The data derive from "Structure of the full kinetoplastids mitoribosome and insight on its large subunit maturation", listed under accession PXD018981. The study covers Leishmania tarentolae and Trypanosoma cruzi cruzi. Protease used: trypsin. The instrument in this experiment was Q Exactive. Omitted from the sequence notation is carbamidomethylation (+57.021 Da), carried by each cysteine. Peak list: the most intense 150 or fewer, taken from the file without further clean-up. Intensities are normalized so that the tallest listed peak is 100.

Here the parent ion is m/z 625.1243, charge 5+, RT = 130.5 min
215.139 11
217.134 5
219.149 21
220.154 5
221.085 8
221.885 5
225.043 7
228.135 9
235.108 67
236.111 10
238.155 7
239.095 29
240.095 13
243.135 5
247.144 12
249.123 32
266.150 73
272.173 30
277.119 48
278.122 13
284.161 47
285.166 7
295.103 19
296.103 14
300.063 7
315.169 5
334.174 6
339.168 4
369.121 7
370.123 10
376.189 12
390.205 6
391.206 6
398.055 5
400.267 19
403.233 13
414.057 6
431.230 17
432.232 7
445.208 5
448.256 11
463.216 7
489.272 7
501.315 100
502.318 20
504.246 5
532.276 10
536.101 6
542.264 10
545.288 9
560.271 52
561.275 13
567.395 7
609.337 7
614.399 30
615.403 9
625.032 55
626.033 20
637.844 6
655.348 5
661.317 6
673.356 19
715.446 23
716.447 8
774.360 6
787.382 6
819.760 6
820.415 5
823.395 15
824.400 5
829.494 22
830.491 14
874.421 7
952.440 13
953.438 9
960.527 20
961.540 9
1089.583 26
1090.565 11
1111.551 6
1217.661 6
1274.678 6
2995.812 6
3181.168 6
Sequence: SFPSVFELNSPSRWNVGKEMNTLTKPR 0.90
PTMs: none; Molecular formula: C139H217N39O41S; Monoisotopic mass: 3120.5815 Da; Precursor error: +1.2 ppm; Intensity explained: 57%; Bond coverage: 12 of 26; Source protein: Uncharacterized protein (LtaPh_3008400, A0A640KT07); Neutral mass: 3120.585 Da; Residues the ladder does not order: S1-F2, P3-F6, E7-V16, P26-R27
Assigned peaks:
- y2+, 272.17
- y3+, 400.27
- y4+, 501.32
- y5+, 614.40
- y6+, 715.45
- y7+, 829.49
- y8+, 960.53
- y9+, 1089.58
- y9++, 545.29
- y10+, 1217.66
- y10++, 609.34
- y11+, 1274.68
- y11++, 637.84
- y21+++, 819.76
- b2+, 235.11
- b23+++, 874.42
- int. PSV-H2O, 266.15
- int. PSV, 284.16
- int. LNS, 315.17
- int. SVF, 334.17
- int. VFE, 376.19
- int. FEL, 390.21
- int. FPSV, 431.23
- int. SVFE, 463.22
- int. VFEL, 489.27
- int. FELN, 504.25
- int. PSVFE, 560.27
- int. PSVFEL, 673.36
- b2+ isotope, 236.11
- int. PSV isotope, 285.17
- int. FPSV isotope, 432.23
- y4+ isotope, 502.32
- int. PSVFE isotope, 561.28
- y5+ isotope, 615.40
- y6+ isotope, 716.45
- y7+ isotope, 830.49